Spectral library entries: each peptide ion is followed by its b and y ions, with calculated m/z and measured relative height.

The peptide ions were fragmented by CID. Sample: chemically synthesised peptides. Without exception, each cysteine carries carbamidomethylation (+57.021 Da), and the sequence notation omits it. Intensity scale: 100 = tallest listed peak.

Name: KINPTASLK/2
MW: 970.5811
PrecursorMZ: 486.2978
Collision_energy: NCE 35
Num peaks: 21
147.113 4 y1
227.145 1 b4 2+
242.186 8 b2
260.160 3 y5 2+
260.197 3 y2
308.687 1 y6 2+
313.187 1 b6 2+
347.229 6 y3
356.229 7 b3
365.708 2 y7 2+
418.266 3 y4
422.250 2 y8 2+
453.282 2 b4
519.314 2 y5
554.330 1 b5
616.366 53 y6
625.367 3 b6
712.399 11 b7
730.409 100 y7
825.483 18 b8
843.493 67 y8

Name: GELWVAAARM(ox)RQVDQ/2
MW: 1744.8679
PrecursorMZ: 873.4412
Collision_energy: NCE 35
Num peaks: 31
262.103 1 y2
300.155 1 b3
361.172 1 y3
474.738 1 y7 2+
477.761 1 b9 2+
486.235 1 b4
489.230 1 y4
545.775 1 y9 2+
551.279 1 b10 2+
581.293 1 y10 2+
585.303 1 b5
629.330 2 b11 2+
645.331 1 y5
656.340 1 b6
693.359 1 b12 2+
727.377 1 b7
742.893 1 b13 2+
780.409 8 y13 2+
792.367 1 y6
798.414 2 b8
800.407 100 b14 2+
844.930 1 y14 2+
954.516 1 b9
1019.505 1 y8
1090.542 1 y9
1101.551 1 b10
1161.579 1 y10
1257.652 1 b11
1260.648 1 y11
1484.779 1 b13
1599.806 1 b14

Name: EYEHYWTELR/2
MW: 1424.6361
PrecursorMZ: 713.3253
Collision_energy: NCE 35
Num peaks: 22
288.203 6 y2
293.113 1 b2
417.246 1 y3
422.156 1 b3
434.222 1 y6 2+
502.751 7 y7 2+
505.206 1 b7 2+
518.293 4 y4
559.215 2 b4
567.272 2 y8 2+
626.269 1 b9 2+
648.804 3 y9 2+
704.373 100 y5
722.278 2 b5
867.436 12 y6
908.357 2 b6
1004.495 4 y7
1009.405 1 b7
1133.537 1 y8
1138.448 3 b8
1251.532 1 b9
1296.601 1 y9

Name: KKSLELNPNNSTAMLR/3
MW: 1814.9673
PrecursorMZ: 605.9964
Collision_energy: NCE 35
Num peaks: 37
175.119 15 y1
210.125 1 y3 2+
229.160 2 b4 2+
257.197 2 b2
288.203 13 y2
296.168 3 y5 2+
344.229 4 b3
350.224 2 b6 2+
407.245 10 b7 2+
419.243 9 y3
453.727 14 y8 2+
457.313 11 b4
490.281 25 y4
502.253 100 y9 2+
512.793 31 b9 2+
559.275 28 y10 2+
569.814 58 b10 2+
586.356 61 b5
591.328 75 y5
613.330 7 b11 2+
615.817 11 y11 2+
678.360 37 y6
680.338 8 y12 2+
699.373 35 b13 2+
699.440 35 b6
780.396 10 y14 2+
792.403 34 y7
813.483 45 b7
821.435 13 b15 2+
844.443 46 y15 2+
906.446 12 y8
910.536 7 b8
1003.499 8 y9
1024.579 3 b9
1117.542 1 y10
1138.621 2 b10
1225.654 1 b11

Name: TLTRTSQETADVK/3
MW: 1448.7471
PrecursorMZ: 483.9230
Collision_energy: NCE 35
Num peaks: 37
147.113 1 y1
181.108 1 y3 2+
215.139 14 b2
236.648 1 b4 2+
246.181 19 y2
267.150 1 y5 2+
287.171 1 b5 2+
316.187 1 b3
330.687 2 b6 2+
331.671 1 y6 2+
361.208 1 y3
394.717 3 b7 2+
395.701 3 y7 2+
432.245 4 y4
439.217 1 y8 2+
459.238 4 b8 2+
472.288 31 b4
489.741 1 y9 2+
509.762 3 b9 2+
533.293 7 y5
545.280 1 b10 2+
567.791 6 y10 2+
573.336 2 b5
602.794 20 b11 2+
618.315 100 y11 2+
652.328 3 b12 2+
660.367 3 b6
662.336 8 y6
674.857 5 y12 2+
788.426 1 b7
790.394 1 y7
877.426 1 y8
917.469 1 b8
978.474 1 y9
1018.516 1 b9
1089.553 1 b10
1204.580 1 b11